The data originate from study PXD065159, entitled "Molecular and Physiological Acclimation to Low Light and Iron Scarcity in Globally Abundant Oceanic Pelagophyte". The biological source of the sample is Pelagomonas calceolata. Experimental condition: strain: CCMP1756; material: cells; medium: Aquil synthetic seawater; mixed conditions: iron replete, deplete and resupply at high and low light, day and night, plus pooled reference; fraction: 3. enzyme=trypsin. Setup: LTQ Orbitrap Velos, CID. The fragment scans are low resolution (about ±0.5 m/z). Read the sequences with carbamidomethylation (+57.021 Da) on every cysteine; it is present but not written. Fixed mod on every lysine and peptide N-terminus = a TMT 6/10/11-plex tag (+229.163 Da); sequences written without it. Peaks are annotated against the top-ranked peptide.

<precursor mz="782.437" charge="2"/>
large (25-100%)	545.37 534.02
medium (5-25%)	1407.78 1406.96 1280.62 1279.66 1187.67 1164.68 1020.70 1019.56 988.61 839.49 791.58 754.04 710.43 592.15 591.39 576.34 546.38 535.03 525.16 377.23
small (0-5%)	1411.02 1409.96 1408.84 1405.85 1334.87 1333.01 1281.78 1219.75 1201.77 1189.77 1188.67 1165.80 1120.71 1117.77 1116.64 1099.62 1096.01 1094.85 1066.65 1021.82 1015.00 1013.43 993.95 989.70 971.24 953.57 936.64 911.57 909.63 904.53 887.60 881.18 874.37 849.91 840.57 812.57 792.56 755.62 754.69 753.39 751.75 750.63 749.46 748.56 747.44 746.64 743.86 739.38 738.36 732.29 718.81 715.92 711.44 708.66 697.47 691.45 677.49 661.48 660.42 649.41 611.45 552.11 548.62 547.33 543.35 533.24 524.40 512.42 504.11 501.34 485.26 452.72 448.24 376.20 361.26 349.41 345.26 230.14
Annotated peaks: 345.26 (y3 +IGR), 545.37 (y5 +TV), 988.61 (y9), 1116.64 (y10 +Q), 1187.67 (y11 +A), 377.23 (b1 +F), 448.24 (b2 +A), 576.34 (b3 +Q), 677.49 (b4 +T), 791.58 (b5 +N), 904.53 (b6 +L), 1019.56 (b7 +D), 1120.71 (b8 +T), 1219.75 (b9 +V), 546.38 (y5 isotope), 792.56 (b5 isotope), 1020.70 (b7 isotope), 1117.77 (y10 isotope), 1188.67 (y11 isotope)
Putative peptide: FAQTNLDTVIGR - 99%
Elemental formula: C66[13C]4H115N18[15N]O21
Theoretical neutral mass: 1562.8619 Da
Intensity explained: 26%
Cleavages seen: 9 of 11
Protein match: DUF676 domain-containing protein (PECAL_4P20770, A0A8J2WP39)
Neutral mass: 1562.859 Da
Order taken from the database: I10-R12